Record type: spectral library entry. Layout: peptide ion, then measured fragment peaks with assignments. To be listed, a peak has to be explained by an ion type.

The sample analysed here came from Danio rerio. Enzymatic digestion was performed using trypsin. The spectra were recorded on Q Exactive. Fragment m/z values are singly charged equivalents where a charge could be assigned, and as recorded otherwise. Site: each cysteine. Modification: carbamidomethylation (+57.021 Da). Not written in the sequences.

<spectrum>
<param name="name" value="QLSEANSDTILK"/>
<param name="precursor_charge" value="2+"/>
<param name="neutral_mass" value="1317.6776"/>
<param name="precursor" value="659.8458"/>
<productMz>101.071 102.055 129.102 130.086 147.113 189.087 197.128 199.071 214.155 215.139 217.082 224.139 225.123 242.150 260.197 288.118 312.155 373.281 441.197 474.329 589.356 676.385 790.429 827.344 844.438 861.466 928.404 990.507 1041.476 1077.540</productMz>
<int>18.1 15.0 37.9 20.4 48.4 13.5 61.1 19.7 98.4 9.6 37.3 22.8 16.3 25.7 42.6 10.6 19.2 11.0 11.0 25.4 11.2 24.8 45.9 10.8 9.4 62.5 12.0 21.8 14.4 100.0</int>
<ion>"a1" "immonium E" "y1-H2O" "y1-NH3" "y1" "internal SE-CO" "internal TI-H2O" "internal SE-H2O" "a2" "internal TI" "internal SE" "b2-H2O" "b2-NH3" "b2" "y2" "internal SEA" "b3-NH3" "y3" "b4-NH3" "y4" "y5" "y6" "y7" "b8-H2O" "y8-NH3" "y8" "b9-H2O" "y9" "b10-H2O" "y10"</ion>
</spectrum>
Confidence: high, 99%